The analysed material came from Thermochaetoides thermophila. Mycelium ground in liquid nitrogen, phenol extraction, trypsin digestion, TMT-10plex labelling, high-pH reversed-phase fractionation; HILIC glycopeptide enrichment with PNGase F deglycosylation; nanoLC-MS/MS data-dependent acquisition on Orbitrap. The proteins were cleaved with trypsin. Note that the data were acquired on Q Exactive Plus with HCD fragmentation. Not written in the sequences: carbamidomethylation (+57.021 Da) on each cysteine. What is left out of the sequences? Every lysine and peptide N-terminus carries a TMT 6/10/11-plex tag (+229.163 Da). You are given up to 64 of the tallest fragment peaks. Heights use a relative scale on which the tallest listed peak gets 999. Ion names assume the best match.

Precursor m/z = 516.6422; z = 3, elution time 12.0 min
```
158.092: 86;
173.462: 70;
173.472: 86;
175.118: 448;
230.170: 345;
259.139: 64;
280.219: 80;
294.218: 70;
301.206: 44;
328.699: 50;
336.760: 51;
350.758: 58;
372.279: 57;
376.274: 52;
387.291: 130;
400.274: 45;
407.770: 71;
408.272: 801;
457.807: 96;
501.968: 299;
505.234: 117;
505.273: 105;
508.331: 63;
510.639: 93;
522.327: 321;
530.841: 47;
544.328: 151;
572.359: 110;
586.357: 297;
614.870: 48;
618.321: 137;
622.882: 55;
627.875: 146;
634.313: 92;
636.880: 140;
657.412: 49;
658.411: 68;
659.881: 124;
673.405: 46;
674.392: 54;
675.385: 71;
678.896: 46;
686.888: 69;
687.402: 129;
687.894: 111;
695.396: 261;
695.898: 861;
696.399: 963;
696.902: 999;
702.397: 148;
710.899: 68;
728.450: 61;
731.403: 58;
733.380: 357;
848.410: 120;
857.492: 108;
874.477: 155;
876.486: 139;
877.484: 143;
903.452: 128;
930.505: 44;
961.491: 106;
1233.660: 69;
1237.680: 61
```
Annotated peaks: b3++ (408.27), y1 (175.12), y6 (733.38), whole tag (230.17), b5++ (522.33), b6++ (586.36), b7-H2O++ (627.88), b7++ (636.88), b8++ (687.40), y7 (848.41), y8 (961.49), y4 (505.27), b4++ (457.81), precursor-H2O+++ (510.64), y5 (634.31), y1-NH3 (158.09), b1++ (294.22), y2-NH3 (259.14), b2++ (350.76), b8-NH3++ (678.90)
Leading candidate: KLDVEQTTR
Chance of being right: 0.99
Chemical formula: C61[13C]8H120N16[15N]2O21; Bond coverage: 8 of 8; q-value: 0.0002; Organism: Chaetomium thermophilum; Observed mass: 1546.905 Da; Order taken from the database: none
Looks chimeric with: AVLGSAER (2+, m/z 516.31): b2 (400.27), b5 (657.41), b6 (728.45), y7 (731.40), b7 (857.49)